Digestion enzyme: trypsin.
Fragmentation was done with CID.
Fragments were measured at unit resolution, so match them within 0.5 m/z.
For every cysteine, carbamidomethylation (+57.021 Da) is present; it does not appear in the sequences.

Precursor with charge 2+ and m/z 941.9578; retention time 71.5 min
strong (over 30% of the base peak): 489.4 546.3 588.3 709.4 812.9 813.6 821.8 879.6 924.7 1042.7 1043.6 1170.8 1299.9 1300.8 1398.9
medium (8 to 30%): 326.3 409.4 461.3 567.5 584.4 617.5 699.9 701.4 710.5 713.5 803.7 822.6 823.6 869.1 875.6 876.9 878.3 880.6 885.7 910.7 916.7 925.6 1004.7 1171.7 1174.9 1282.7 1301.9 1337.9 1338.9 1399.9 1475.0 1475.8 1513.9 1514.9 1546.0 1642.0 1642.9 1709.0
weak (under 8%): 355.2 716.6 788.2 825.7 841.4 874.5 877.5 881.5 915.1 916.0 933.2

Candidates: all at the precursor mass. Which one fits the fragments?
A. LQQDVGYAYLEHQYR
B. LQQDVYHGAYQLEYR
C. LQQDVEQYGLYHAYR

Choice C, LQQDVEQYGLYHAYR. b and y ions matched in the spectrum: 12 for A, 11 for B and 23 for C.

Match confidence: almost certain, 99%
Marked peaks: y7 = 879.6; y8 = 1042.7; y10 = 1299.9; y5 = 709.4; y4 = 546.3; y9 = 1170.8; y13^2+ = 821.8; y8 isotope = 1043.6; y11 = 1398.9; y10 isotope = 1300.8; y7 isotope = 880.6; y9 isotope = 1171.7; b12 = 1475.0; y11 isotope = 1399.9; y13 = 1642.0; y12 = 1513.9; y6 = 822.6; y5 isotope = 710.5; y3 = 409.4; y13 isotope = 1642.9; b13 = 1546.0; b8 = 1004.7; y12 isotope = 1514.9; b14 = 1709.0; y14^2+ = 885.7; b12 isotope = 1475.8; b5 = 584.4; y10-NH3 = 1282.7; b11 = 1337.9; b6 = 713.5; b5-NH3 = 567.5; b7 = 841.4; precursor-H2O^2+ = 933.2